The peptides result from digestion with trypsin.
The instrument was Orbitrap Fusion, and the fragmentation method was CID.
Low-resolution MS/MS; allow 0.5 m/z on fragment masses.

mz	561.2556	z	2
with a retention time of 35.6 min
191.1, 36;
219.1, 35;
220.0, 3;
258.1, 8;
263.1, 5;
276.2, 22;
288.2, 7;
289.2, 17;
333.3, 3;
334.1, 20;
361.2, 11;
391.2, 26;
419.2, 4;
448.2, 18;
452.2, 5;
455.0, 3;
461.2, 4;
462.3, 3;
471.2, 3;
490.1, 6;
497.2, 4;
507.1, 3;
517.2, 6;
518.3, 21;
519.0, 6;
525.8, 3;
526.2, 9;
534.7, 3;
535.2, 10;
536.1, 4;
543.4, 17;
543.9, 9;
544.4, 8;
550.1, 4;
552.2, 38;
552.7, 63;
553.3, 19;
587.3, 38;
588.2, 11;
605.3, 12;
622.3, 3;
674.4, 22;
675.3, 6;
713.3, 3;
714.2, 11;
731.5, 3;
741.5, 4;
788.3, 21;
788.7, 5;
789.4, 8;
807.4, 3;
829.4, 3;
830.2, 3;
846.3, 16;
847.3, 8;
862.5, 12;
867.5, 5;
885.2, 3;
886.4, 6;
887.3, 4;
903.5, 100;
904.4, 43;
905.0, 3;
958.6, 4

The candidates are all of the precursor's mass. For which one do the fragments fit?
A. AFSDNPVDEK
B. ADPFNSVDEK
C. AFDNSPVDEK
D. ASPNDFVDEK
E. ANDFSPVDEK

C

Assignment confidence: secure, 99%
Fragment assignments:
903.5 y8
552.7 precursor-H2O++
904.4 y8 iso1
587.3 y5
191.1 a2
219.1 b2
391.2 y3
674.4 y6
276.2 y2
518.3 b5-NH3
788.3 y7
334.1 b3
448.2 b4
846.3 b8
588.2 y5 iso1
535.2 b5
258.1 y2-H2O
847.3 b8 iso1
517.2 b5-H2O
490.1 y4
886.4 y8-NH3
675.3 y6 iso1
452.2 y8++
887.3 y8-NH3 iso1
536.1 b5 iso1
525.8 y9++
713.3 b7-H2O
829.4 b8-NH3
731.5 b7